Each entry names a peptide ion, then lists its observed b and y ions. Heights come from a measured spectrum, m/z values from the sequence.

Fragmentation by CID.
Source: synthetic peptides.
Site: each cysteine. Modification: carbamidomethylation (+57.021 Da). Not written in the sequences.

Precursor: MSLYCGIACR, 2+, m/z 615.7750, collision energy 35
175.119 1 y1+
219.080 4 b2+
332.164 15 b3+
335.150 19 y2+
368.665 4 y6++
406.187 67 y3+
450.197 10 y7++
495.227 14 b4+
506.739 46 y8++
519.271 9 y4+
550.255 12 y9++
576.292 66 y5+
655.258 11 b5+
712.279 4 b6+
736.323 100 y6+
825.363 23 b7+
896.400 9 b8+
899.386 78 y7+
1012.470 21 y8+
1056.431 6 b9+
1099.502 12 y9+

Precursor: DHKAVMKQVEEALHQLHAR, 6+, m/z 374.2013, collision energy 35
123.582 1 y2++
127.050 1 b2++
128.410 1 y3+++
166.105 2 y4+++
175.119 17 y1+
184.436 2 b5+++
191.098 3 b3++
192.111 12 y3++
226.616 7 b4++
228.116 2 b6+++
246.156 76 y2+
248.653 8 y4++
253.093 61 b2+
254.477 61 y6+++
270.815 6 b7+++
276.150 15 b5++
292.172 14 y7+++
312.682 13 y5++
313.501 11 b8+++
315.851 40 y8+++
341.671 14 b6++
346.524 13 b9+++
358.865 36 y9+++
381.188 100 b3+
381.212 100 y6++
383.215 31 y3+
389.538 27 b10+++
401.879 6 y10+++
405.718 54 b7++
432.552 25 b11+++
434.902 47 y11+++
437.754 33 y7++
452.225 21 b4+
456.231 36 b12+++
469.747 10 b8++
473.272 39 y8++
493.926 4 b13+++
496.299 27 y4+
519.282 6 b9++
520.286 52 y13+++
537.794 38 y9++
539.612 8 b14+++
551.294 8 b5+
563.967 42 y14+++
582.298 7 b15+++
583.803 10 b10++
602.315 38 y10++
619.993 2 b16+++
624.358 24 y5+
648.324 20 b11++
651.849 8 y11++
663.367 1 y17+++
665.679 3 b17+++
682.334 10 b6+
683.843 10 b12++
689.358 1 b18+++
709.053 1 y18+++
715.879 9 y12++
740.385 2 b13++
761.417 3 y6+
779.926 1 y13++
808.914 1 b14++
810.429 1 b7+
845.446 1 y14++
874.501 1 y7+
929.486 1 b16++
930.499 1 y16++

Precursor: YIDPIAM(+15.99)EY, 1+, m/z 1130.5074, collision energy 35
392.182 2 b3+
458.159 7 y3+
489.234 4 b4+
529.196 9 y4+
602.318 11 b5+
642.280 1 y5+
673.356 42 b6+
739.333 100 y6+
820.391 46 b7+
854.360 45 y7+
949.434 82 b8+
967.444 1 y8+

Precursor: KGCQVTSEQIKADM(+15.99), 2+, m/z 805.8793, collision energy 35
281.080 2 y2+
346.154 2 b3+
352.117 4 y3+
381.184 1 b7++
445.705 1 b8++
469.218 1 y8++
474.213 1 b4+
480.212 15 y4+
509.735 1 b9++
519.742 1 y9++
566.277 3 b10++
569.276 1 y10++
573.281 7 b5+
593.296 7 y5+
630.324 2 b11++
633.306 1 y11++
665.843 21 b12++
674.329 8 b6+
713.321 2 y12++
721.355 4 y6+
723.356 100 b13++
741.832 6 y13++
761.361 5 b7+
850.398 2 y7+
890.404 9 b8+
937.430 7 y8+
1018.462 16 b9+
1038.477 17 y9+
1131.546 39 b10+
1137.546 4 y10+
1259.641 15 b11+
1265.604 2 y11+
1330.678 2 b12+
1425.635 1 y12+
1445.705 1 b13+
1482.656 3 y13+

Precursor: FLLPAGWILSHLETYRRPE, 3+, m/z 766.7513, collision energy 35
245.113 1 y2+
261.160 5 b2+
360.693 1 y5++
374.244 2 b3+
401.214 1 y3+
411.217 1 y6++
471.297 1 b4+
475.738 1 y7++
532.280 1 y8++
542.334 1 b5+
599.355 1 b6+
600.810 1 y9++
618.350 1 b11++
644.326 2 y10++
674.892 1 b12++
700.868 3 y11++
720.379 1 y5+
739.414 1 b13++
757.410 1 y12++
785.434 1 b7+
821.426 1 y6+
850.449 2 y13++
871.469 1 b15++
878.960 7 y14++
898.519 1 b8+
914.479 4 y15++
949.520 1 b16++
950.469 1 y7+
963.005 100 y16++
1011.603 1 b9+
1019.547 22 y17++
1027.570 1 b17++
1063.553 1 y8+
1076.089 1 y18++
1076.097 1 b18++
1098.635 1 b10+
1200.612 1 y9+
1235.693 1 b11+
1287.644 1 y10+
1477.820 1 b13+

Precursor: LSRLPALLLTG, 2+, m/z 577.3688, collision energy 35
177.087 5 y2+
201.123 1 b2+
290.171 7 y3+
357.224 1 b3+
376.245 1 b7++
403.255 7 y4+
432.787 42 b8++
470.309 5 b4+
477.311 3 y9++
489.329 45 b9++
516.339 2 y5+
520.827 3 y10++
539.853 100 b10++
638.398 2 b6+
684.429 2 y7+
751.482 14 b7+
797.513 3 y8+
864.567 24 b8+
953.614 1 y9+
977.651 22 b9+
1040.646 1 y10+
1078.698 1 b10+

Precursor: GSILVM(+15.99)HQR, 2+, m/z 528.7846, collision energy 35
175.119 7 y1+
258.145 21 b3+
294.140 4 y4++
303.178 41 y2+
343.674 24 y5++
371.229 84 b4+
377.699 2 b7++
400.216 50 y6++
440.236 33 y3+
441.729 12 b8++
456.758 38 y7++
470.297 13 b5+
500.274 24 y8++
587.272 64 y4+
617.333 4 b6+
686.340 100 y5+
754.392 35 b7+
799.424 37 y6+
882.450 13 b8+
912.508 3 y7+

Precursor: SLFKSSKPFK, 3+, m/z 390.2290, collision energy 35
147.113 12 y1+
147.594 12 y2++
196.121 16 y3++
201.123 68 b2+
238.647 1 b4++
260.168 2 y4++
282.163 1 b5++
294.181 15 y2+
303.684 8 y5++
347.200 14 y6++
348.192 5 b3+
389.727 1 b7++
391.234 3 y3+
438.253 1 b8++
476.287 100 b4+
484.782 9 y8++
511.787 5 b9++
519.329 4 y4+
541.324 44 y9++
563.319 2 b5+
606.361 6 y5+
650.351 4 b6+
693.393 63 y6+
778.446 5 b7+
821.488 2 y7+
1022.567 1 b9+

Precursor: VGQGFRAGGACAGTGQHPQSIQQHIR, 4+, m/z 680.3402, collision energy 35
213.135 1 y3++
227.798 1 y5+++
277.164 1 y4++
285.156 4 b3+
288.203 1 y2+
294.503 1 y7+++
323.177 1 b6++
337.189 1 y8+++
341.193 1 y5++
342.177 2 b4+
369.540 1 y9+++
387.206 1 b8++
415.227 1 y10+++
415.717 1 b9++
425.262 1 y3+
441.251 1 y7++
451.236 5 b10++
457.913 1 y11+++
476.920 2 y12+++
489.246 2 b5+
505.281 1 y8++
510.603 5 y13+++
529.610 6 y14+++
531.251 14 b11++
538.251 1 b17+++
553.289 13 y15+++
553.320 13 y4+
553.807 10 y9++
566.769 17 b12++
570.602 1 b18+++
595.280 8 b13++
606.632 25 y16+++
613.289 3 b19+++
622.336 11 y10++
630.311 6 y17+++
642.299 9 b20+++
645.347 8 b6+
649.318 4 y18+++
668.326 5 y19+++
674.315 1 b15++
679.994 1 b21+++
686.366 1 y11++
692.005 2 y20+++
714.876 19 y12++
716.384 4 b7+
722.680 1 b22+++
738.344 4 b16++
744.038 8 y21+++
765.366 19 b23+++
765.400 19 y13++
773.405 3 b8+
793.061 11 y22+++
793.911 100 y14++
806.874 18 b17++
812.068 29 y23+++
829.430 57 y15++
830.427 19 b9+
848.747 2 b25+++
854.755 24 y24+++
855.400 24 b18++
873.762 62 y25+++
881.495 2 y7+
901.464 17 b10+
909.445 23 y16++
919.429 1 b19++
944.963 1 y17++
973.474 2 y18++
1001.985 1 y19++
1009.554 1 y8+
1019.487 1 b21++
1037.503 1 y20++
1061.495 2 b11+
1083.516 1 b22++
1106.607 1 y9+
1115.554 1 y21++
1132.532 1 b12+
1147.546 1 b23++
1189.553 1 b13+
1243.665 1 y10+
1272.617 1 b25++
1290.601 1 b14+
1475.681 1 b16+

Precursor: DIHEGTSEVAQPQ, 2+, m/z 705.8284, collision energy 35
244.129 36 y2+
366.177 1 b3+
370.664 1 b7++
372.188 3 y3+
435.185 1 b8++
443.225 1 y4+
495.220 1 b4+
520.238 1 b10++
542.293 2 y5+
552.241 1 b5+
584.267 1 b11++
591.773 1 y11++
632.794 3 b12++
648.315 1 y12++
653.289 1 b6+
671.336 1 y6+
740.321 1 b7+
758.368 1 y7+
859.416 1 y8+
869.364 3 b8+
916.437 1 y9+
968.432 11 b9+
1039.469 11 b10+
1045.480 1 y10+
1167.528 100 b11+
1182.539 1 y11+
1264.580 1 b12+

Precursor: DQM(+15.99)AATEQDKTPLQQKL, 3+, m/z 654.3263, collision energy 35
244.093 9 b2+
260.197 1 y2+
315.203 1 y5++
363.729 3 y6++
388.255 1 y3+
391.128 7 b3+
414.253 1 y7++
462.165 4 b4+
478.300 3 y8++
516.314 3 y4+
533.202 4 b5+
535.814 2 y9++
567.740 1 b10++
599.843 4 y10++
618.264 8 b11++
629.398 2 y5+
634.250 3 b6+
664.364 4 y11++
714.888 18 y12++
723.332 1 b13++
726.451 15 y6+
750.407 38 y13++
763.293 1 b7+
785.925 63 y14++
787.362 10 b14++
827.499 8 y7+
851.391 6 b15++
859.443 100 y15++
891.351 1 b8+
915.439 5 b16++
923.472 1 y16++
955.594 1 y8+
1006.378 1 b9+
1070.620 1 y9+
1134.473 1 b10+
1198.679 1 y10+
1235.521 2 b11+
1327.722 1 y11+
1428.769 1 y12+
1573.716 1 b14+

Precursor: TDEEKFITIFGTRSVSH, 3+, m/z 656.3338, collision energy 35
215.108 1 y4++
217.082 13 b2+
243.109 13 y2+
293.159 1 y5++
302.135 1 b5++
342.177 2 y3+
346.124 11 b3+
372.193 5 y7++
429.209 8 y4+
432.211 1 b7++
445.728 36 y8++
475.167 17 b4+
482.735 2 b8++
502.270 18 y9++
539.277 3 b9++
552.793 22 y10++
585.310 14 y5+
603.262 15 b5+
609.336 26 y11++
641.322 10 b11++
682.870 34 y12++
686.358 12 y6+
691.846 2 b12++
743.379 72 y7+
746.917 62 y13++
750.330 20 b6+
769.896 11 b13++
811.438 50 y14++
813.412 16 b14++
862.946 33 b15++
863.415 46 b7+
875.960 45 y15++
890.448 81 y8+
906.462 100 b16++
933.473 5 y16++
964.462 24 b8+
1003.532 11 y9+
1077.546 18 b9+
1104.580 12 y10+
1217.664 3 y11+
1224.615 2 b10+
1281.636 1 b11+
1364.732 1 y12+
1382.684 1 b12+
1492.827 1 y13+
1538.785 1 b13+
1621.870 1 y14+
1625.817 1 b14+

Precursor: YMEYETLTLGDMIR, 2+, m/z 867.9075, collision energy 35
288.203 3 y2+
295.111 4 b2+
419.243 12 y3+
424.154 9 b3+
510.281 1 y9++
534.270 24 y4+
587.217 5 b4+
591.292 100 y5+
656.334 1 y11++
704.376 40 y6+
716.260 10 b5+
720.856 5 y12++
786.376 1 y13++
805.424 66 y7+
817.307 7 b6+
918.508 23 y8+
930.391 20 b7+
1019.555 32 y9+
1031.439 10 b8+
1144.523 15 b9+
1148.598 20 y10+
1201.545 8 b10+
1311.661 16 y11+
1316.572 4 b11+
1440.704 11 y12+
1447.612 2 b12+
1560.696 4 b13+
1571.744 1 y13+

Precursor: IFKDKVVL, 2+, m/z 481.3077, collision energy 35
132.102 1 y1+
231.170 12 y2+
261.160 22 b2+
287.184 1 y5++
316.692 1 b5++
330.239 1 y3+
366.226 9 b6++
389.255 2 b3+
415.760 100 b7++
424.766 56 y7++
458.334 13 y4+
504.282 6 b4+
573.361 24 y5+
632.377 7 b5+
701.456 81 y6+
731.445 21 b6+
830.513 20 b7+
848.524 14 y7+